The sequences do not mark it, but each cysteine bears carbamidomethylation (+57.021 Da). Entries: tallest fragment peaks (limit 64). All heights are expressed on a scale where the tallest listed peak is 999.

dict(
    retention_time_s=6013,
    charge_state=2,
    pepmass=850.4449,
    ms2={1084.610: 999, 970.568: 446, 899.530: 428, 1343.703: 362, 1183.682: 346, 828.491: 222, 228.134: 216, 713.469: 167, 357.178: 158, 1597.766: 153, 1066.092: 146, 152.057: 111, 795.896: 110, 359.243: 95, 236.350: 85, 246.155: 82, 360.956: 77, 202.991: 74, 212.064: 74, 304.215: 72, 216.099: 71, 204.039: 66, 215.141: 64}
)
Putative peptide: INECVNAADLQLLAR (99%)
Elemental formula: C71H122N22O24S | Calculated mass: 1698.8723 Da | Matched intensity: 76% | Bonds covered: 10 of 14 | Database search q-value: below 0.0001
Peaks accounted for: 228.134 -> b2 | 246.155 -> y2 | 357.178 -> b3 | 359.243 -> y3 | 713.469 -> y6 | 828.491 -> y7 | 899.530 -> y8 | 970.568 -> y9 | 1084.610 -> y10 | 1183.682 -> y11 | 1343.703 -> y12

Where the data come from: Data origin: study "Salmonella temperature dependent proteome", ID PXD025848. Organism: Salmonella enterica subsp. enterica serovar Typhimurium str. 14028S. Recorded for this sample: strain: 14028s (NCTC 12023); genotype: wild type; material: whole cell lysate; treatment: growth temperature 20 °C; medium: LB medium. Digestion: trypsin. Mass spectrometer: Q Exactive.